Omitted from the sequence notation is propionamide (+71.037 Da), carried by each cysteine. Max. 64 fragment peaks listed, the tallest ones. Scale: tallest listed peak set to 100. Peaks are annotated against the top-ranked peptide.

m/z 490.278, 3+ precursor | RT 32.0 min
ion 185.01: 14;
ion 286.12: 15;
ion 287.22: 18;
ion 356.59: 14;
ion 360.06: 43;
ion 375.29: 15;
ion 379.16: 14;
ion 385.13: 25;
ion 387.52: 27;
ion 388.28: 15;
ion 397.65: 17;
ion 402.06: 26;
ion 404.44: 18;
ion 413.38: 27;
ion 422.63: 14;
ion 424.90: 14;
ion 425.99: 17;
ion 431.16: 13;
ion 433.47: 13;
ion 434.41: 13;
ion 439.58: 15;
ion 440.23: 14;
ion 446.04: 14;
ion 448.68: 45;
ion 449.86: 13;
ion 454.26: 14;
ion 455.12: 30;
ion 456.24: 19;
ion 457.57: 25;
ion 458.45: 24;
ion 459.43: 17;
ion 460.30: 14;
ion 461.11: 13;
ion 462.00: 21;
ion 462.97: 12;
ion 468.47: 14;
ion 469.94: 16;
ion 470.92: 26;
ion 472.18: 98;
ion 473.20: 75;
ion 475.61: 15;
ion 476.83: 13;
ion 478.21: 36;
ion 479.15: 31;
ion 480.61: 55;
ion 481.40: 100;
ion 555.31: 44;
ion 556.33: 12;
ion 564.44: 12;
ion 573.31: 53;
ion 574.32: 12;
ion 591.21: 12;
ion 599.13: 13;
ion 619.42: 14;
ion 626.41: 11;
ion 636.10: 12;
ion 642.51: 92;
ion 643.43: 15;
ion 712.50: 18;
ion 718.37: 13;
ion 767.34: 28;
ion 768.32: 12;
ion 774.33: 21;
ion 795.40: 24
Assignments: 360.06 -> y3, 573.31 -> y5, 379.16 -> y7^2, 712.50 -> b6, 413.38 -> b7^2, 448.68 -> b8^2, 619.42 -> b11^2, 555.31 -> b10^2 or y5-H2O, 574.32 -> y5 13C
Candidate: KLNNLELANVQGR - confident
Chemical formula: C62H109N21O20; Matched intensity: 17%; Precursor neutral mass: 1467.812 Da; Stretches of unproven order: K1-E6, N9-V10, G12-R13

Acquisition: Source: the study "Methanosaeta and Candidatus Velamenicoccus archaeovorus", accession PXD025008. Recorded for this sample: run type: fraction series; organism: Methanosaeta and Candidatus Velamenicoccus archaeovorus (enrichment culture); material: cells; medium: methanogenic medium with limonene as carbon source; fraction: gel slice 01. The peptides result from digestion with trypsin. Note that the data were acquired on LTQ Orbitrap Velos with CID fragmentation. MS2 resolution: low (0.5 m/z tolerance).